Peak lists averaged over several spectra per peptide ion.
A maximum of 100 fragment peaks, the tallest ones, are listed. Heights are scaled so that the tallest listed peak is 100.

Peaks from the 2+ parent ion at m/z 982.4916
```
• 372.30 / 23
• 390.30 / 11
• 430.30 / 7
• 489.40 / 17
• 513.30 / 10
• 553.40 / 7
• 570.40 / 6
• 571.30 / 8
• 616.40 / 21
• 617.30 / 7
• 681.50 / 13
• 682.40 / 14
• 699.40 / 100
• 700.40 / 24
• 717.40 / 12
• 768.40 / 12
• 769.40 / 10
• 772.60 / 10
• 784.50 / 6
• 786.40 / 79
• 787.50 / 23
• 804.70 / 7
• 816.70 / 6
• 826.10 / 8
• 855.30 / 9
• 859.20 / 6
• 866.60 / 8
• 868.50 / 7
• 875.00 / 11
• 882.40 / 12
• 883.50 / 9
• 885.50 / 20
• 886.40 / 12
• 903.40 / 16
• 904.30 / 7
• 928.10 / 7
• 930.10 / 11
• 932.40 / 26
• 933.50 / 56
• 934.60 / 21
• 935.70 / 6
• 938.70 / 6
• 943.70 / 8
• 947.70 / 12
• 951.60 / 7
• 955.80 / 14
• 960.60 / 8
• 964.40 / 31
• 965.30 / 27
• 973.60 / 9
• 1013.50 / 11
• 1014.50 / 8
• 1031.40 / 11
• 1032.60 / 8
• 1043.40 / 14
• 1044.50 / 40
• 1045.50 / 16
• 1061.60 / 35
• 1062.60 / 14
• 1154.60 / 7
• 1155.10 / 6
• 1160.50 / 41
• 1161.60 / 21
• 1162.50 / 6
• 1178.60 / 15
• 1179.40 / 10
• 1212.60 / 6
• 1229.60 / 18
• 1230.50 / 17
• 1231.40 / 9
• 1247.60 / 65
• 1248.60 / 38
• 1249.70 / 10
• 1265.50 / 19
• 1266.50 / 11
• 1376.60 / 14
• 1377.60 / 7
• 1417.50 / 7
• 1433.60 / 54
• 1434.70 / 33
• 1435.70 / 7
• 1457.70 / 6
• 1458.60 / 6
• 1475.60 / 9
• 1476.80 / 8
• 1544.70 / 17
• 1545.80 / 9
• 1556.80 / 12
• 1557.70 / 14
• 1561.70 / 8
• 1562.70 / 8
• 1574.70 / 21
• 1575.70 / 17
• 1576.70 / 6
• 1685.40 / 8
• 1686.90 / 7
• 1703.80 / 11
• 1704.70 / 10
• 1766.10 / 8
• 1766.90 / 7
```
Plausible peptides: {"TPGFQGESVQFSPLVENK": 0.99}
PTMs: none | Monoisotopic mass: 1962.9687 Da | Backbone bonds with an ion: 12 of 17 | From protein: Peroxisomal targeting signal 2 receptor (pex7, P78798) | Protein positions: 6-23 | Order not shown by the fragments: T1-F4, P13-L14, N17-K18
Marked peaks: 390.30 y3; 489.40 y4; 699.40 y6; 786.40 y7; 933.50 y8; 1061.60 y9; 1160.50 y10; 1247.60 y11; 1376.60 y12; 1433.60 y13; 1561.70 y14; 903.40 b9; 1031.40 b10; 1178.60 b11; 1265.50 b12; 1475.60 b14; 1574.70 b15; 1703.80 b16; 682.40 y6-NH3; 768.40 y7-H2O; 1043.40 y9-H2O; 1044.50 y9-NH3; 1229.60 y11-H2O; 1544.70 y14-NH3; 513.30 b5-H2O; 570.40 b6-H2O; 571.30 b6-NH3; 885.50 b9-H2O; 1013.50 b10-H2O; 1457.70 b14-H2O; 1556.80 b15-H2O; 1557.70 b15-NH3; 1686.90 b16-NH3; 717.40 b7 or y13^2; 973.60 parent-H2O^2; 700.40 y6+i; 787.50 y7+i; 886.40 b9-H2O+i; 904.30 b9+i; 934.60 y8+i; 1032.60 b10+i; 1045.50 y9-NH3+i; 1062.60 y9+i; 1161.60 y10+i; 1179.40 b11+i; 1230.50 y11-H2O+i; 1248.60 y11+i; 1266.50 b12+i; 1377.60 y12+i; 1434.70 y13+i; 1545.80 y14-NH3+i; 1562.70 y14+i; 1575.70 b15+i; 1704.70 b16+i

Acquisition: This sample is of Schizosaccharomyces pombe origin. Fragmentation mode: CID. Fragments were measured at unit resolution, so match them within 0.5 m/z.